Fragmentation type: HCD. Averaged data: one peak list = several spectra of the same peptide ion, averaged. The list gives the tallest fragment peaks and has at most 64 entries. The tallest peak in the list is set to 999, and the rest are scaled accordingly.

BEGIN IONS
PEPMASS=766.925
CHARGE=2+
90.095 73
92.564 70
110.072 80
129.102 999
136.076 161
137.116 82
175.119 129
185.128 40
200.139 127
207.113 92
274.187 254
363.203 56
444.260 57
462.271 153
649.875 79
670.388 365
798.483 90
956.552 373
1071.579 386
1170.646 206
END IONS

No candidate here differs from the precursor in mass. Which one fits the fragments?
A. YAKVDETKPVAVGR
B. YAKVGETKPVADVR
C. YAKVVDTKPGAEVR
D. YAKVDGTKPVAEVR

Answer D: YAKVDGTKPVAEVR. Matched b and y ions: 7 for A, 7 for B, 7 for C and 10 for D.

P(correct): 0.99
Ions assigned: {"Imm-Y": 136.076, "y1": 175.119, "AK internal": 200.139, "a2": 207.113, "y2": 274.187, "b3": 363.203, "b4-18": 444.260, "b4": 462.271, "y12^2": 649.875, "y6": 670.388, "y7": 798.483, "y9": 956.552, "y10": 1071.579, "y11": 1170.646}